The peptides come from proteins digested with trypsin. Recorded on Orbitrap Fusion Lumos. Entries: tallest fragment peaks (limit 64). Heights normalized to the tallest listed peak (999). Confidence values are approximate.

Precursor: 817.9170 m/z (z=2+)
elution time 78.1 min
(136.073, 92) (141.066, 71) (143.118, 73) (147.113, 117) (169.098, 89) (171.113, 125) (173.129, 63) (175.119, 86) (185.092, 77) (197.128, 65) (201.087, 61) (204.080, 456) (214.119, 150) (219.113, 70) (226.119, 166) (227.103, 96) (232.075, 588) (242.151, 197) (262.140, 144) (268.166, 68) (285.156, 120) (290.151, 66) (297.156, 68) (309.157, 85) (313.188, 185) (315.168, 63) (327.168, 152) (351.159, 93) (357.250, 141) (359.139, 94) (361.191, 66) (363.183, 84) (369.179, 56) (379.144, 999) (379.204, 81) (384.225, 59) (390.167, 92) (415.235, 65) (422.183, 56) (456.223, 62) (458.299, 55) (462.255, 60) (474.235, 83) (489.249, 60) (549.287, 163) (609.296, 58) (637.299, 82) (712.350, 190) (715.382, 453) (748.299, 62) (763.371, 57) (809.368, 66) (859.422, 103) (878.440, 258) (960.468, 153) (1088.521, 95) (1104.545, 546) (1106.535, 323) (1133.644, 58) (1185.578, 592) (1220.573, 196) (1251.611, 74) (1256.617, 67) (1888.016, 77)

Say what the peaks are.
mz,ion
147.11,y1
357.25,y3
458.30,y4
715.38,y6
878.44,y7
1104.55,y9
1251.61,y10
171.11,b2
242.15,b3
313.19,b4
384.23,b5
143.12,a2
214.12,internal AAA
290.15,internal AAF
359.14,internal PC(+57.02)T
361.19,internal AAAF
390.17,internal PEY
748.30,internal PEYPC(+57.02)T

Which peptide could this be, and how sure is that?
AVAAAFPEYPC(+57.02)TPIK [confident, 99%]

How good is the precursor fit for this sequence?
That is an error of +1.2 ppm, since the calculated m/z is 817.9160.